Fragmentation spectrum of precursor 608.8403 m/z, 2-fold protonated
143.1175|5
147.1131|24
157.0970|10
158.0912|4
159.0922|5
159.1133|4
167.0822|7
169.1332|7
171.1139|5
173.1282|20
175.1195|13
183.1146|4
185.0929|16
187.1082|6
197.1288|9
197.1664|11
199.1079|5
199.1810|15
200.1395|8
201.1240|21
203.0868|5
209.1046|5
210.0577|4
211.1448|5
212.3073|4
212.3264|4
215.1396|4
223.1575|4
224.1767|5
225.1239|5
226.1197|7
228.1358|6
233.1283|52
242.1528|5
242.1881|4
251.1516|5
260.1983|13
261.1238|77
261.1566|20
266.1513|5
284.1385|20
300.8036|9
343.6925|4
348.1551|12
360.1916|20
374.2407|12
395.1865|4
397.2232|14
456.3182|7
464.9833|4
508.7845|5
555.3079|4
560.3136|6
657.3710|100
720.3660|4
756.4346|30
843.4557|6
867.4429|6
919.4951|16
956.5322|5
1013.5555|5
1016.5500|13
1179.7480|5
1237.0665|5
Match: ISPYVPWINK
Assignment confidence: 99%
Other possibilities: none found
Calculated mass: 1215.6652 Da
Precursor mass error: +0.7 ppm
Share of listed intensity explained: 44%
Bonds covered: 8 of 9
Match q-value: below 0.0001
Organism: Rattus norvegicus
Measured neutral mass: 1215.666 Da
Order taken from the database: I1-S2
Matched peaks:
143.1175|5 n/a
147.1131|24 y1+
157.0970|10 n/a
158.0912|4 n/a
159.0922|5 imm(W)
159.1133|4 n/a
167.0822|7 n/a
169.1332|7 n/a
171.1139|5 n/a
173.1282|20 a2+
175.1195|13 n/a
183.1146|4 b2-H2O+
185.0929|16 n/a
187.1082|6 n/a
197.1288|9 n/a
197.1664|11 n/a
199.1079|5 n/a
199.1810|15 n/a
200.1395|8 n/a
201.1240|21 b2+
203.0868|5 n/a
209.1046|5 n/a
210.0577|4 n/a
211.1448|5 n/a
212.3073|4 n/a
212.3264|4 n/a
215.1396|4 n/a
223.1575|4 n/a
224.1767|5 n/a
225.1239|5 n/a
226.1197|7 n/a
228.1358|6 n/a
233.1283|52 n/a
242.1528|5 n/a
242.1881|4 n/a
251.1516|5 n/a
260.1983|13 n/a
261.1238|77 n/a
261.1566|20 y2+
266.1513|5 n/a
284.1385|20 n/a
300.8036|9 n/a
343.6925|4 n/a
348.1551|12 SPY internal
360.1916|20 PYV internal
374.2407|12 y3+
395.1865|4 n/a
397.2232|14 PWI internal
456.3182|7 n/a
464.9833|4 n/a
508.7845|5 y8++
555.3079|4 n/a
560.3136|6 b5+
657.3710|100 b6+
720.3660|4 n/a
756.4346|30 y6+
843.4557|6 b7+
867.4429|6 n/a
919.4951|16 y7+
956.5322|5 b8+
1013.5555|5 n/a
1016.5500|13 y8+
1179.7480|5 n/a
1237.0665|5 n/a

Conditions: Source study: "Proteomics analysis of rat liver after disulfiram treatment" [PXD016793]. The sample was sourced from Rattus norvegicus. Conditions of this sample: strain: Sprague-Dawley; material: liver; treatment: disulfiram; dose: 100 mg/kg body weight; medium: standard diet; time: 12 weeks. For digestion, trypsin was used. Acquired on Q Exactive with HCD.